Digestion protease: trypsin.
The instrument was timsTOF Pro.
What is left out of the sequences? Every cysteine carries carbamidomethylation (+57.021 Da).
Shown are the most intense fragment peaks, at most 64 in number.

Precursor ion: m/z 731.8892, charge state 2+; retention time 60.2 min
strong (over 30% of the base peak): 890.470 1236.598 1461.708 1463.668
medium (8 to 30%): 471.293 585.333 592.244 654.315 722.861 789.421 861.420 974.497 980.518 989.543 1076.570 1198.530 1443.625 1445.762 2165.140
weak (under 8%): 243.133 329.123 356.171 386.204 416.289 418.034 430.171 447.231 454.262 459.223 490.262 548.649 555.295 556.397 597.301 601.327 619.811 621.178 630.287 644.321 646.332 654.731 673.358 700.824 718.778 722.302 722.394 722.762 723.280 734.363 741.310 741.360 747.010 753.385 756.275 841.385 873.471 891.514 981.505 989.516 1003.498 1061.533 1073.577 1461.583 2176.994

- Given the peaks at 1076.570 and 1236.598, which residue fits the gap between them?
  The gap equals 160.028 and corresponds to cysteine (C) with carbamidomethylation, which has a residue mass of 160.031.

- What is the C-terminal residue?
  K, lysine.

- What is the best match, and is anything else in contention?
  {"LLCSVTGFNPNIK": "99%"}

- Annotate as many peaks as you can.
  y4-NH3 (454.262); y4 (471.293); b5-H2O (555.295); y5 (585.333); y7 (789.421); y8 (890.470); y9 (989.543); y10 (1076.570); y11 (1236.598)

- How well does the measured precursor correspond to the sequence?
  A theoretical m/z of 731.8898 puts the error at -0.8 ppm.